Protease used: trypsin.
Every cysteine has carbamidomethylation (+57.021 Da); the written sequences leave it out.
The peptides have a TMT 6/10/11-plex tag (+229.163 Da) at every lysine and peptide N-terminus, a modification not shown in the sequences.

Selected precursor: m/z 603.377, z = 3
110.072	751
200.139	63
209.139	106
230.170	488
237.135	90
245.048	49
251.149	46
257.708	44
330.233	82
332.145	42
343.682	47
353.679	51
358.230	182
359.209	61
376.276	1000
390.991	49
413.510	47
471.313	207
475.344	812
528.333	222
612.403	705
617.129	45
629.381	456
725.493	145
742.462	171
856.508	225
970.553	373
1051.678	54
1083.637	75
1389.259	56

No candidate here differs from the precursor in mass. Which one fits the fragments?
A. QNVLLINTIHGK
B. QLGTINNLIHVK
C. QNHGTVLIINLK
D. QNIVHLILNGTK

The answer is QLGTINNLIHVK, option B. A count of matched b and y ions gives 2 for A, 12 for B, 2 for C and 2 for D.

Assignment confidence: high
Peak identities: 110.072 = immonium H, 209.139 = internal-HV-CO, 230.170 = cleaved tag, 237.135 = internal-HV, 251.149 = internal-IH, 330.233 = a1, 358.230 = b1, 376.276 = y1, 471.313 = b2, 475.344 = y2, 528.333 = b3, 612.403 = y3, 629.381 = b4, 725.493 = y4, 742.462 = b5, 856.508 = b6, 970.553 = b7, 1083.637 = b8